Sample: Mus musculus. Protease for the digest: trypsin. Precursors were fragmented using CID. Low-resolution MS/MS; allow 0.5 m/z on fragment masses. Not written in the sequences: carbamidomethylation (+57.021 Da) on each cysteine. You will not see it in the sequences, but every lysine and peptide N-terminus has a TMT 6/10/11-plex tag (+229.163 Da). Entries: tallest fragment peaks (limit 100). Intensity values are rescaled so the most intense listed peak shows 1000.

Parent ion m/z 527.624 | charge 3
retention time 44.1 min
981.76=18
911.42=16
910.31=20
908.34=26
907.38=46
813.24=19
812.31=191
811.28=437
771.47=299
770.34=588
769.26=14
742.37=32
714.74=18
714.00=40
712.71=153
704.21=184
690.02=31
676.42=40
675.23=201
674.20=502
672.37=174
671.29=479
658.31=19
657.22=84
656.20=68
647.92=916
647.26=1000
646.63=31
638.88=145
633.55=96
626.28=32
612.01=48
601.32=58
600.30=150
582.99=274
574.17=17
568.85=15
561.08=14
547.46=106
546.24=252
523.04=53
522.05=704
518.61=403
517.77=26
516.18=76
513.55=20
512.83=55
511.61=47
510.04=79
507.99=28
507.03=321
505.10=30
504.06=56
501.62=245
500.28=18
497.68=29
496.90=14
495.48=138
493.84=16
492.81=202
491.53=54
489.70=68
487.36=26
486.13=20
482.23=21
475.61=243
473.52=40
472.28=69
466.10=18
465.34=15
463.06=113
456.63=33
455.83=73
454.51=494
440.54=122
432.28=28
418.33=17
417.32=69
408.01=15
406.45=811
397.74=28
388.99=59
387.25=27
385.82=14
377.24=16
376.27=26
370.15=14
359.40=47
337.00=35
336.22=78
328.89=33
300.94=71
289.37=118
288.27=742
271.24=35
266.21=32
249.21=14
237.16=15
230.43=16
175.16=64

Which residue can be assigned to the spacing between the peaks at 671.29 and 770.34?
Gap 99.05: valine (V), residue mass 99.07.

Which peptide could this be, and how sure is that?
ELQAVHQEELR, probability 0.99

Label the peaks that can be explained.
175.16 (y1) | 288.27 (y2) | 546.24 (y4) | 674.20 (y5) | 811.28 (y6) | 406.45 (y6(2+)) | 455.83 (y7(2+)) | 472.28 (b2) | 600.30 (b3) | 671.29 (b4) | 770.34 (b5) | 907.38 (b6) | 454.51 (b6(2+)) | 518.61 (b7(2+)) | 582.99 (b8(2+)) | 647.26 (b9(2+)) | 704.21 (b10(2+)) | 656.20 (y5-H2O) | 657.22 (y5-NH3) | 601.32 (b3+i) | 658.31 (y5-NH3+i) | 672.37 (b4+i) | 675.23 (y5+i) | 771.47 (b5+i) | 812.31 (y6+i) | 908.34 (b6+i)

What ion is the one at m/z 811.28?
Ion: y6. m/z: 811.28. Corresponds to the last 6 residues (HQEELR), charge 1+.

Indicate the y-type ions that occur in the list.
y1, y2, y4, y5, y6 and y7.

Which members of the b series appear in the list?
b2, b3, b4, b5, b6, b7, b8, b9 and b10.

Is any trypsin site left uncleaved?
No, none.